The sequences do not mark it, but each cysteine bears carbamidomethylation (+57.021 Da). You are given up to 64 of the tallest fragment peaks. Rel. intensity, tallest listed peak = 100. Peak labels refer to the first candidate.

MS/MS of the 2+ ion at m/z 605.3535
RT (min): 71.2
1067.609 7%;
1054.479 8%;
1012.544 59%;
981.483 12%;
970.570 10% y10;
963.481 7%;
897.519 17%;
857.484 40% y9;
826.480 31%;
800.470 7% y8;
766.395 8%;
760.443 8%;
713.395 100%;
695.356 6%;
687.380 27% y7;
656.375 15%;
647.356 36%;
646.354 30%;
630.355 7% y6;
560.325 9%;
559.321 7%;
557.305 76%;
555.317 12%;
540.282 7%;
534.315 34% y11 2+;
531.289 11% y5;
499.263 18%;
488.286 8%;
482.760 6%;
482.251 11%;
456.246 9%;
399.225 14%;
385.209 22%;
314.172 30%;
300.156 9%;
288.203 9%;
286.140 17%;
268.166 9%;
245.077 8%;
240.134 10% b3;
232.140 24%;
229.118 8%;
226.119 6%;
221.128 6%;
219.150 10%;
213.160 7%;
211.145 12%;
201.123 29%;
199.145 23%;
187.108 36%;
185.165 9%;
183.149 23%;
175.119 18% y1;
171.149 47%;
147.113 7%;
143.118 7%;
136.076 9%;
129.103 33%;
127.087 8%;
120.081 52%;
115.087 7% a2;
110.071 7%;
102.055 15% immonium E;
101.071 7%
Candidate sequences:
1) AAPLGLGVGGLER (confidence 90%)
Formula: C53H92N16O16 | Calculated monoisotopic mass: 1208.6877 Da | Explained intensity: 16% | Precursor neutral mass: 1208.692 Da
Probably mixed in: VVDALGVPIDGR, 2+, precursor 605.85. Ions: b2 (199.145), y2 (232.140), b3 (314.172), b4 (385.209), b6 (555.317), y5 (557.305), y6 (656.375), y7 (713.395), y8 (826.480), y9 (897.519), y10 (1012.544)

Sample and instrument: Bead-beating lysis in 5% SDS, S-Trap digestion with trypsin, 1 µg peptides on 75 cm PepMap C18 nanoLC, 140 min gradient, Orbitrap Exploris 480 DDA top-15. Protein cleavage by trypsin. Fragmentation: HCD; instrument: Orbitrap Exploris 480.